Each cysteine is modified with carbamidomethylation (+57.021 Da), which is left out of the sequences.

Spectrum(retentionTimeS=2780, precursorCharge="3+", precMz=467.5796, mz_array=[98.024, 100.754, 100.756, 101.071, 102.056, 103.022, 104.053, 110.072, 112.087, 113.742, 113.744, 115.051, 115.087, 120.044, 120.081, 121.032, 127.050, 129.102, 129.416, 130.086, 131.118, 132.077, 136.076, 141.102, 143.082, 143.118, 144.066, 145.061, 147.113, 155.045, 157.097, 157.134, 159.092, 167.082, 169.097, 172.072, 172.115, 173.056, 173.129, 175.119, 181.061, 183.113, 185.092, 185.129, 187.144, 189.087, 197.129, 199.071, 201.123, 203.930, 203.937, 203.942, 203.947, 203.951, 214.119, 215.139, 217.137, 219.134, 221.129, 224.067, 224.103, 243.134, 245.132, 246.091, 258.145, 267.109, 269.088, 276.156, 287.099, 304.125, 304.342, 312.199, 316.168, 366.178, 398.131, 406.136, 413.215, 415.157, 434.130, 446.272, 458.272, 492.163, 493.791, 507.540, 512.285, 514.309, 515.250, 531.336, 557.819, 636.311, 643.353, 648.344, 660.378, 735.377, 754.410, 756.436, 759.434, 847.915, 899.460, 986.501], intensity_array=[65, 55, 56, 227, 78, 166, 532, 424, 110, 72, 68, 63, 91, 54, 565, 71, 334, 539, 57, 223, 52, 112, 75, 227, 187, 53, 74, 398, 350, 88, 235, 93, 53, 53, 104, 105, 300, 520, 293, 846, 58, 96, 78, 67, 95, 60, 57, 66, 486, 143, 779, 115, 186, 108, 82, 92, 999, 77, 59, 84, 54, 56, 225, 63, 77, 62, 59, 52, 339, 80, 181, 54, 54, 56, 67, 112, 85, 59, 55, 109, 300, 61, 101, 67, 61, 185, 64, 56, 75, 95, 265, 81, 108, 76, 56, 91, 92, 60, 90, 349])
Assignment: DGNQAAAIESLRR
Probability correct: 0.99
Formula: C56H97N21O21 | Monoisotopic mass: 1399.7168 Da | Explained intensity: 25% | Observed mass: 1399.717 Da
Ion assignments: 101.071 imm(Q), 102.056 imm(E), 112.087 imm(R-NH3), 145.061 a2, 155.045 b2-H2O, 173.056 b2, 175.119 y1, 214.119 int(AAA), 269.088 b3-H2O, 287.099 b3, 398.131 b4-NH3, 415.157 b4, 458.272 y8²⁺, 493.791 y9²⁺, 514.309 y4-NH3, 531.336 y4, 557.819 y10²⁺, 643.353 y12²⁺, 660.378 y5, 756.436 y6-NH3

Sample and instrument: enzyme=trypsin. Which instrument? Q Exactive.